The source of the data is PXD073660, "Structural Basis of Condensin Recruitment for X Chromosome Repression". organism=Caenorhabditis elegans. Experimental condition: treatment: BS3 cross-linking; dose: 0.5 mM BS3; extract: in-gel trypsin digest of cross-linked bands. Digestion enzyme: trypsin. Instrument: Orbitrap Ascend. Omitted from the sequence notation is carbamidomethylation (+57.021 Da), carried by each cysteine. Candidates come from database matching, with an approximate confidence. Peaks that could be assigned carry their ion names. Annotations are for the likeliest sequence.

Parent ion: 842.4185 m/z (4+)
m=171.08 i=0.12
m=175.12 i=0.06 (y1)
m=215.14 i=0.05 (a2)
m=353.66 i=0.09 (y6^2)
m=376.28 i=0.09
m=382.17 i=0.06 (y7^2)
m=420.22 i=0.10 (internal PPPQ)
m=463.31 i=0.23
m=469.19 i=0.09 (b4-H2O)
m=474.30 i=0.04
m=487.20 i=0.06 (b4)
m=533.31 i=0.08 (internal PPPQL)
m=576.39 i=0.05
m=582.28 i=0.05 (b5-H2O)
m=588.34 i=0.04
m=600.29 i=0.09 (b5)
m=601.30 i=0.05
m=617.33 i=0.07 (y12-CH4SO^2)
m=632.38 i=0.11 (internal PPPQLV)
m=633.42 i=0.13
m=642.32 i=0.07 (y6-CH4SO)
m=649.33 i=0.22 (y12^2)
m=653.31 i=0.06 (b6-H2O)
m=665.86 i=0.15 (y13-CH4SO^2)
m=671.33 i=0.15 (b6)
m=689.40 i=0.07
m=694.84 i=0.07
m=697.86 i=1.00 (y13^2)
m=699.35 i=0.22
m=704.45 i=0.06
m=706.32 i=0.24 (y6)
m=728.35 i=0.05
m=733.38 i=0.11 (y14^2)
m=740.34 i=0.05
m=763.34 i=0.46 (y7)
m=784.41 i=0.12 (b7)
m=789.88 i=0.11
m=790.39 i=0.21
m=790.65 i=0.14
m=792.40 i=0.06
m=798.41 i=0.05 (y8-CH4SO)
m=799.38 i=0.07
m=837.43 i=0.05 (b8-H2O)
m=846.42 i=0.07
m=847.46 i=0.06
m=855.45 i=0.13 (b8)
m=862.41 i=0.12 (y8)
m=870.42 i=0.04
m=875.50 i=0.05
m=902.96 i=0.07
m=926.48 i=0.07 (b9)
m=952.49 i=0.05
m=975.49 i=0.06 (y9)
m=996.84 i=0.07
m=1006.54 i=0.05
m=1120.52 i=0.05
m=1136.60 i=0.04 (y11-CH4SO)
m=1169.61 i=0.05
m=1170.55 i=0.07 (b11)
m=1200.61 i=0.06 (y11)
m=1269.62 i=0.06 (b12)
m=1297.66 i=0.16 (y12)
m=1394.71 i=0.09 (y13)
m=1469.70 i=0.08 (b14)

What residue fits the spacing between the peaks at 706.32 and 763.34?
The step is 57.02; glycine (G) has residue mass 57.02 and matches it.

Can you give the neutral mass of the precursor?
Taking the proton mass 1.00728 off the m/z and then multiplying by 4 gives 3365.645 Da.

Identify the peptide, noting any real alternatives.
- ELEDIALAADEVAELMTSAPPPQLVGPSAEM(ox)R: 99%

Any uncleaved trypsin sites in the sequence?
Zero missed sites.

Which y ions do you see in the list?
y1, y6, y7, y8, y9, y11, y12, y13 and y14.

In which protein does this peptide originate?
Condensin complex subunit dpy-26 (dpy-26, G5EGE9), residues 710 to 741.